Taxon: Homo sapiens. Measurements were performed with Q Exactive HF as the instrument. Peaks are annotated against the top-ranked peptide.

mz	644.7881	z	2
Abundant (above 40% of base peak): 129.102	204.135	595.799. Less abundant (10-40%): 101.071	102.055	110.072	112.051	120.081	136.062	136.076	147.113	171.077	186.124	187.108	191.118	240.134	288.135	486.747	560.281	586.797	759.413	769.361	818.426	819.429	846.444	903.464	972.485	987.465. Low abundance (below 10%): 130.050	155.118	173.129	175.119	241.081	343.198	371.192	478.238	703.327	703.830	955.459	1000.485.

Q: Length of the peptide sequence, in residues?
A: 12 residues in total.

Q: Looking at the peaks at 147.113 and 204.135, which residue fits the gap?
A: The difference is 57.022, which corresponds to glycine (G), residue mass 57.021.

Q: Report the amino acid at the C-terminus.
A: Lysine [K].

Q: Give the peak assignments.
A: imm. F (120.081), y1-H2O (129.102), y1 (147.113), y2-H2O (186.124), y2-NH3 (187.108), a2 (191.118), y2 (204.135), b3-H3PO4 (288.135), y10-H3PO4^2+ (486.747), y11-H3PO4^2+ (560.281), precursor-H3PO4^2+ (595.799), y7 (759.413), y8 (846.444), y9 (903.464), y10-H3PO4 (972.485), b10-H3PO4 (987.465)

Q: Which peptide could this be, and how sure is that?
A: {"AFS[Phospho]GSGNRLDGK": "confident"}

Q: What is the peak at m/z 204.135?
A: For m/z 204.135, the assignment is y2: the last 2 residues (GK), charge 1+.

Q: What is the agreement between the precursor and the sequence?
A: Calc. m/z 644.7877, error +0.6 ppm.